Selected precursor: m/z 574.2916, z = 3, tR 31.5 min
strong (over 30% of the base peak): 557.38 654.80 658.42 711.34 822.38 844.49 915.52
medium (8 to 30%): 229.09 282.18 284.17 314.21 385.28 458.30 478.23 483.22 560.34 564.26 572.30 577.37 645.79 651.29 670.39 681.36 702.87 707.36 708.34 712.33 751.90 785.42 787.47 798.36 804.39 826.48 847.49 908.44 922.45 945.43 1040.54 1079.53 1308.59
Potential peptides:
1) LSVLGGDGTVDTDKESK (highly likely, 90%)
PTMs: none
Elemental formula: C71H121N19O30
Precursor error: +0.2 ppm
Bonds covered: 6 of 16
Protein: Coatomer subunit gamma (At4g34450, Q0WW26)
Position in protein: 537-553
Species: Arabidopsis thaliana
Measured neutral mass: 1719.853 Da
Termini: one end was not made by the enzyme
Order not shown by the fragments: S2-V3, G5-D7, G8-V10, T12-K17
Peak assignments:
b3-18 282.18
y13-18^2+ 645.79
y13^2+ 654.80
b8-18 681.36
y6 707.36
y14^2+ 711.34
y16^2+ 804.39
y7 822.38
y10 1079.53
y13 1308.59

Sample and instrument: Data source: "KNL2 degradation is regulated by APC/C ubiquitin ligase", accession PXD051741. The specimen is from Arabidopsis thaliana. The sample: extract: IgG bead affinity purification, in-gel tryptic digest. Enzyme used for proteolysis: trypsin. Acquired on maXis.